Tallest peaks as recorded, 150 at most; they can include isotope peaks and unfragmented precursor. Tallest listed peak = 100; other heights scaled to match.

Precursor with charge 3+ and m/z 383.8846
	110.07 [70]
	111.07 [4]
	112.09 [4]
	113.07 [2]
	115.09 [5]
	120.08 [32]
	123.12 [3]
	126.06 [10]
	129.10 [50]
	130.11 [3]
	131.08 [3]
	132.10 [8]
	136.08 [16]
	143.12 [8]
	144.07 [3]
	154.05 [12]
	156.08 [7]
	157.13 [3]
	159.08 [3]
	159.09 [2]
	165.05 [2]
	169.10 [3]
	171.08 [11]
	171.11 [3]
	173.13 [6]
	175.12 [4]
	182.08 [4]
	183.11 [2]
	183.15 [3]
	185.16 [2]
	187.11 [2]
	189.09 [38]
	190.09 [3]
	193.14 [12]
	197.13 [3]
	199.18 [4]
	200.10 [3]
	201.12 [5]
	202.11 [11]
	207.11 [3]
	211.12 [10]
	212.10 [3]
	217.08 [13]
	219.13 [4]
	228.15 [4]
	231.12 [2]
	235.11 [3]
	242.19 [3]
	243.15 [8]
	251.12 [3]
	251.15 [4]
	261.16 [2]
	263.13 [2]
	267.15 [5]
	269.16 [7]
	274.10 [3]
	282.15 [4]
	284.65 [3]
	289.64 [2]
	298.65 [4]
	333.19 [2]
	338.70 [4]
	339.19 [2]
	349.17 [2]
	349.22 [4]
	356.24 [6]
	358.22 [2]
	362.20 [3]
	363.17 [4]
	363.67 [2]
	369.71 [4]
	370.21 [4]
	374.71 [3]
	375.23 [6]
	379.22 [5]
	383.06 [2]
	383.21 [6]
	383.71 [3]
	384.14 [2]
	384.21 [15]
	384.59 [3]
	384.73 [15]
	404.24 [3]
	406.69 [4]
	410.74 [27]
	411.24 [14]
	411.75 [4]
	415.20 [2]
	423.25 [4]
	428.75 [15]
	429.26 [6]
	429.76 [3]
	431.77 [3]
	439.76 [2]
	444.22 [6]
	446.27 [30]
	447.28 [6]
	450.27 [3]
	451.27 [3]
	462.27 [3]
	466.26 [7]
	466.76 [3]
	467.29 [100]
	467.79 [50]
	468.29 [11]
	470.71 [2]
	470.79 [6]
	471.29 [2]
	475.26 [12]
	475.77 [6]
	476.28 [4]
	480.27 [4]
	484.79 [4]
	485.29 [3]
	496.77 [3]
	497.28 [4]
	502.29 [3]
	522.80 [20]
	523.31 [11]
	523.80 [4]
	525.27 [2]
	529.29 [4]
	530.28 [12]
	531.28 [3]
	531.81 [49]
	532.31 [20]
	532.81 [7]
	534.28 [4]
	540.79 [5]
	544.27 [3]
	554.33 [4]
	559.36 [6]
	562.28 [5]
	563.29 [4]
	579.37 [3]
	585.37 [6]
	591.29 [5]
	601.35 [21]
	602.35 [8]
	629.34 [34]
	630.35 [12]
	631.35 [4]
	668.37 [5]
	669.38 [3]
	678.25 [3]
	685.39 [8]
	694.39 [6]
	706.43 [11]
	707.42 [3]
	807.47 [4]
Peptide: SEARFIARSL
Confidence in the match: confident
Not ruled out: none found
Elemental formula: C50H84N16O15; Monoisotopic mass: 1148.6302 Da; Precursor error: +1.5 ppm; Intensity explained: 39%; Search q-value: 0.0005; Source protein: DNA ligase 1 (LIG1, P18858)
Matched peaks: 132.10 [y1]; 219.13 [y2]; 375.23 [y3]; 446.27 [y4]; 559.36 [y5]; 706.43 [y6]; 431.77 [y7++]; 467.29 [y8++]; 531.81 [y9++]; 217.08 [b2]; 444.22 [b4]; 591.29 [b5]; 466.26 [b8++]; 201.12 [y2-H2O]; 423.25 [y7-NH3++]; 522.80 [y9-H2O++]; 189.09 [a2]; 563.29 [a5]; 112.09 [imm R-NH3]; 120.08 [imm F]; 190.09 [a2 isotope]; 447.28 [y4 isotope]; 466.76 [b8++ isotope]; 467.79 [y8++ isotope]; 468.29 [y8++ 2nd isotope]; 523.31 [y9-H2O++ isotope]; 523.80 [y9-H2O++ 2nd isotope]; 532.31 [y9++ isotope]; 532.81 [y9++ 2nd isotope]; 707.42 [y6 isotope]

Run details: The study covers Escherichia coli and Homo sapiens. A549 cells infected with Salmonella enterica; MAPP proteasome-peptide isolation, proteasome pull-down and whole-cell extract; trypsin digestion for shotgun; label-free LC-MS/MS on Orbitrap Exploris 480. Conditions of this sample: strain: A549; material: cells. Digestion: none; peptides measured without protease treatment. MS instrument: Orbitrap Exploris 480 | fragmentation: HCD.